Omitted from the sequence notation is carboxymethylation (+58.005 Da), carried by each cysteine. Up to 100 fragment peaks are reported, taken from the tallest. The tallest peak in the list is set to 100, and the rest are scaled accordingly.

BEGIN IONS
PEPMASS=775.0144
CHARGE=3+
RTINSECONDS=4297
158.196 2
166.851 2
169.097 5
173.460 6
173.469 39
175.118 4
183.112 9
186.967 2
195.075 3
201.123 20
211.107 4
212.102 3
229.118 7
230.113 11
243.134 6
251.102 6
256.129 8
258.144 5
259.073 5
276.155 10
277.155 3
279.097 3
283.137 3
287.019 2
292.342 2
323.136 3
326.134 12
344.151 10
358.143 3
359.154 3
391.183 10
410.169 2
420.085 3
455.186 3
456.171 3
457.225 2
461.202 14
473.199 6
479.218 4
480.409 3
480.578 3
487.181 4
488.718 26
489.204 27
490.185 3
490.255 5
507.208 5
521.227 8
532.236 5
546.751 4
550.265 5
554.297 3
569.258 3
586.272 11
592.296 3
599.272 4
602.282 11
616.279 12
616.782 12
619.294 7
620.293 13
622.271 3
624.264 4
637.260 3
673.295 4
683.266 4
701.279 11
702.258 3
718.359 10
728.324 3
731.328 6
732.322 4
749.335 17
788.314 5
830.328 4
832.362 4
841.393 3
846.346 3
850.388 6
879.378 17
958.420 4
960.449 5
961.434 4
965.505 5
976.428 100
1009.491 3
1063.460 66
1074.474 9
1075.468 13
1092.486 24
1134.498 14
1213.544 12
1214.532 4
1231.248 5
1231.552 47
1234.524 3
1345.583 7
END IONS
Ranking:
* EVDYLETQNPASPCVEVDEK - 99%
Calculated mass: 2322.0209 Da
Precursor error: +0.2 ppm
Cleavages seen: 16 of 19
Protein: Olfactomedin like 3 (OLFML3, H6UWK6)
Location: 93-112
Species: Sus scrofa
Neutral mass: 2322.021 Da
Residues whose order the peaks leave open: E1-V2, D3-Y4, E19-K20
Annotation:
- 276.155: y2
- 391.183: y3
- 490.255: y4
- 619.294: y5
- 718.359: y6
- 879.378: y7
- 976.428: y8
- 488.718: y8(2+)
- 1063.460: y9
- 532.236: y9(2+)
- 1134.498: y10
- 1231.552: y11
- 616.279: y11(2+)
- 1345.583: y12
- 673.295: y12(2+)
- 229.118: b2
- 507.208: b4
- 620.293: b5
- 749.335: b6
- 850.388: b7
- 1092.486: b9
- 258.144: y2-H2O
- 958.420: y8-H2O
- 1213.544: y11-H2O
- 1214.532: y11-NH3
- 728.324: y13-H2O(2+)
- 211.107: b2-H2O
- 326.134: b3-H2O
- 602.282: b5-H2O
- 731.328: b6-H2O
- 1074.474: b9-H2O
- 201.123: a2
- 592.296: a5
- 169.097: int PA
- 212.102: int NP
- 230.113: int TQ
- 243.134: int LE
- 251.102: int DY-CO
- 256.129: int PAS
- 259.073: int PC
- 277.155: int YL
- 279.097: int DY
- 358.143: int PCV
- 359.154: int ETQ
- 473.199: int ETQN
- 489.204: int CVEV
- 521.227: int DYLE
- 701.279: int PCVEVD
- 616.782: y11(2+) 13C

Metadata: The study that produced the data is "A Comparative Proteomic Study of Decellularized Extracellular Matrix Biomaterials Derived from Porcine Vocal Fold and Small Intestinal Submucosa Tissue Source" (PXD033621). The analysed material came from Sus scrofa. The sample: material: small intestinal submucosa; treatment: decellularized (commercial). The digestion used trypsin. Measured on Orbitrap Fusion.